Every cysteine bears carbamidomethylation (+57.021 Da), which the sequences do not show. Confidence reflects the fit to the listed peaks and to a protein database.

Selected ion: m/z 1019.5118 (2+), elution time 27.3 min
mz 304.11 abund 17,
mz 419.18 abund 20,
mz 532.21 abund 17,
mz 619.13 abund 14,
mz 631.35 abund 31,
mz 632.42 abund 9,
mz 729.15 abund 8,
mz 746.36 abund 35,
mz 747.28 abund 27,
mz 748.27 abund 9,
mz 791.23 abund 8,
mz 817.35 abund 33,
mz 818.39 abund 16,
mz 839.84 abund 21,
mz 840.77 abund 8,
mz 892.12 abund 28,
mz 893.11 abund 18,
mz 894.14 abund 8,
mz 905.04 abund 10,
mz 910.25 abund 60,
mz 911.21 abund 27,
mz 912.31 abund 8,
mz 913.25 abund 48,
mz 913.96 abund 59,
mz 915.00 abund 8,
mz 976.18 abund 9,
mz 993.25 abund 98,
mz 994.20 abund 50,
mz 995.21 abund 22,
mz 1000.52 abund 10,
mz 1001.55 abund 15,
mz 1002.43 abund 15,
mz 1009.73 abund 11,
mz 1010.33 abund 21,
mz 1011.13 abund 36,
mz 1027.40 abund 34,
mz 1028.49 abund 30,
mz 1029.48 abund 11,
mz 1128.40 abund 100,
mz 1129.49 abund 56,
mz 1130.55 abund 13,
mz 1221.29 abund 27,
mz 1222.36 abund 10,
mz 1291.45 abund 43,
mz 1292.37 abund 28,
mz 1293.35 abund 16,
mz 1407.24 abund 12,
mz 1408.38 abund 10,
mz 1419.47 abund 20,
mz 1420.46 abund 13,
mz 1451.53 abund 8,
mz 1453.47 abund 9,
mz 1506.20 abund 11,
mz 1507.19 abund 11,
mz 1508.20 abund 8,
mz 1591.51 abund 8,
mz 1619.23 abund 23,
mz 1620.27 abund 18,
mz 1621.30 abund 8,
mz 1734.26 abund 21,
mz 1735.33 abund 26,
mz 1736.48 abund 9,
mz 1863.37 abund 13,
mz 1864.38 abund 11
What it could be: {"LVFSGDQYTPIADVLDER": "near certain"}
Chemical formula: C91H140N22O31 | Observed mass: 2037.009 Da | Residues the ladder does not order: L1-V2, G5-D6, P10-I11, L15-D16, E17-R18
Identified fragments: 304.11 -> y2, 419.18 -> y3 or a4, 532.21 -> y4, 619.13 -> b6, 631.35 -> y5, 632.42 -> y5 13C, 729.15 -> b7-H2O or y6-NH3, 746.36 -> y6, 817.35 -> y7, 818.39 -> y7 13C, 839.84 -> y15²⁺, 892.12 -> b8-H2O, 910.25 -> b8, 911.21 -> b8 13C, 913.25 -> y16²⁺, 993.25 -> b9-H2O, 994.20 -> b9-H2O 13C, 1027.40 -> y9, 1128.40 -> y10, 1129.49 -> y10 13C, 1221.29 -> b11, 1222.36 -> b11 13C, 1291.45 -> y11, 1419.47 -> y12, 1420.46 -> y12 13C, 1591.51 -> y14

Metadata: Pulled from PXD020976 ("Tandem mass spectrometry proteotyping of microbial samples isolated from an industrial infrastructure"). The protease used was trypsin. Instrument = LTQ Orbitrap. MS2 resolution: low (0.5 m/z tolerance).